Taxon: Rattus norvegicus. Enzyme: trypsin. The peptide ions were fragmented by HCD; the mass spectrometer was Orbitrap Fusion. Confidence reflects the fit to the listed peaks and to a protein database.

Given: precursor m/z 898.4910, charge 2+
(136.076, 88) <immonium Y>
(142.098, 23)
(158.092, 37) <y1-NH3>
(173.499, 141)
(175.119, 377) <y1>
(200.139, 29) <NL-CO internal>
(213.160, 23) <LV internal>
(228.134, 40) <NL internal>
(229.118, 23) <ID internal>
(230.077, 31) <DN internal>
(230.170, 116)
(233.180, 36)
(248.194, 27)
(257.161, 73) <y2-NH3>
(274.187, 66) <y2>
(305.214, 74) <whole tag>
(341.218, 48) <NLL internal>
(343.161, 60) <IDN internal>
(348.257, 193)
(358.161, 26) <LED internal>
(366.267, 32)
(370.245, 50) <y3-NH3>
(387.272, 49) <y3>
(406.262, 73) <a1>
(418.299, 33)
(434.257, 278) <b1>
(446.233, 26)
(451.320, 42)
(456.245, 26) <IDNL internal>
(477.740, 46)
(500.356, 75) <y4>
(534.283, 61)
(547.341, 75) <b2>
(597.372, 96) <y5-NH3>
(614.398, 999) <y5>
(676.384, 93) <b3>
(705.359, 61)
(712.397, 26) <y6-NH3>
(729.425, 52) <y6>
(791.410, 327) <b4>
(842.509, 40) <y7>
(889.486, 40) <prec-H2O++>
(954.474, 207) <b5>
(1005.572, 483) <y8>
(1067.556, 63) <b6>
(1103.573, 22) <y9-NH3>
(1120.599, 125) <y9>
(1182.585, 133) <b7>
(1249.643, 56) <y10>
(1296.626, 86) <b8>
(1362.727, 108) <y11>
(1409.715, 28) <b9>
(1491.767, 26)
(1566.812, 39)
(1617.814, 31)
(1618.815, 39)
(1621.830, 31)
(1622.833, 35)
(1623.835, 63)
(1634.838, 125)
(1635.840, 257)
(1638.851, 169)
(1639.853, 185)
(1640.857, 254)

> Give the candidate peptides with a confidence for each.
{"(+304.21)-ELEDYIDNLLVR": "99%"}

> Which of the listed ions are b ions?
b1, b2, b3, b4, b5, b6, b7, b8 and b9.

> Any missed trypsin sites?
No.